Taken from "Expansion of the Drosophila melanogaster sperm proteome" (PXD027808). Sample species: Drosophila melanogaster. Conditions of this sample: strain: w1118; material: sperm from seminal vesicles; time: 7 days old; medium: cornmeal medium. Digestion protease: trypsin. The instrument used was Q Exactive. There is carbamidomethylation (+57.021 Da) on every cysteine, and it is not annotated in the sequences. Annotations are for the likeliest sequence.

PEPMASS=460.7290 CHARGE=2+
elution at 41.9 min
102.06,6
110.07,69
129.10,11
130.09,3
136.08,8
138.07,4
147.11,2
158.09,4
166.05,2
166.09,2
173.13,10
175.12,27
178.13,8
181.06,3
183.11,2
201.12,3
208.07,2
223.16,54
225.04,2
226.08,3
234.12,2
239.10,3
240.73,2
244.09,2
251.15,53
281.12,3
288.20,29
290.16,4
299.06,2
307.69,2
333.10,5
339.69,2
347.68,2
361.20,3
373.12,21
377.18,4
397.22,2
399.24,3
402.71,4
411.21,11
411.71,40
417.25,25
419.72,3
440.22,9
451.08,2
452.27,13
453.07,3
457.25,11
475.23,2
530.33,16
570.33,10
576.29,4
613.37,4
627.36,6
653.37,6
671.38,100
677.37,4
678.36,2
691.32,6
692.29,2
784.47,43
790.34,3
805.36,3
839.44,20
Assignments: y2 at 288.20, y1 at 175.12, y3 at 417.25, b3-H2O at 373.12, y4 at 530.33, a1 at 102.06, y1-NH3 at 158.09, y5 at 677.37, y5-CH4SO at 613.37, y3-H2O at 399.24, b2-H2O at 226.08, b2 at 244.09
Sequence: ENM(+15.99)LELR
P(correct): 0.99
Lower-ranked matches: n/a
Formula: C37H65N11O14S
Monoisotopic mass: 919.4433 Da
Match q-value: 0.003
Species: Drosophila melanogaster
Measured neutral mass: 919.443 Da
Residues the ladder does not order: E1-N2